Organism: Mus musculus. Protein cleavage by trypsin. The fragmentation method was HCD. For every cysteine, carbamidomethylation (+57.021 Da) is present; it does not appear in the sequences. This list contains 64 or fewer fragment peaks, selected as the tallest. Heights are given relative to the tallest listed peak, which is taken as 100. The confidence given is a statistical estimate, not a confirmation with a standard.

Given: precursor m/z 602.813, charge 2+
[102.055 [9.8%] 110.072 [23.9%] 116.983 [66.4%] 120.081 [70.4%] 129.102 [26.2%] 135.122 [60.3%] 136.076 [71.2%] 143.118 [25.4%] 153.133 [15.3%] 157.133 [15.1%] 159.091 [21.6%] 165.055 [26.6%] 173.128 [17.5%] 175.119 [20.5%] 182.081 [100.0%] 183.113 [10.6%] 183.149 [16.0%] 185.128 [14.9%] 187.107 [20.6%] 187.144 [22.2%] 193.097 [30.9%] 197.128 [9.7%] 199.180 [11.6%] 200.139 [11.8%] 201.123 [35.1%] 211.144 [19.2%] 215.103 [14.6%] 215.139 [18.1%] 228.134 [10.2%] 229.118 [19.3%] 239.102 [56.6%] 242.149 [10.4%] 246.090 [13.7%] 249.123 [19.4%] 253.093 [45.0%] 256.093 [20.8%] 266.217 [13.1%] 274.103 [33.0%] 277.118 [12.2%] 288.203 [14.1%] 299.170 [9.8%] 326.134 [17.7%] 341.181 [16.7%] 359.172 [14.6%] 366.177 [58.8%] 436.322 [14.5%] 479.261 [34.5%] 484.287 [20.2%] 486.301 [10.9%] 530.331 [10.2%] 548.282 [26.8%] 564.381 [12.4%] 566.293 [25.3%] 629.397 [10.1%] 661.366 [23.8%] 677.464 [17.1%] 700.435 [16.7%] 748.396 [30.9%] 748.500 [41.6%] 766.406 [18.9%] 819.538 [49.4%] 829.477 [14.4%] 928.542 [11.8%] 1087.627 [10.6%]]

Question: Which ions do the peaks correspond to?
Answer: 182.08 is y1 +Y, 239.10 is y2 +G, 326.13 is y3 +S, 253.09 is b2 +DH, 366.18 is b3 +L, 479.26 is b4 +L, 566.29 is b5 +S, 766.41 is b7 +IS, 548.28 is b5-H2O, 661.37 is b6-H2O, 748.40 is b7-H2O, 110.07 is imm H, 136.08 is imm Y

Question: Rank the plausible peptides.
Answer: DHLLSISLSGY, 99%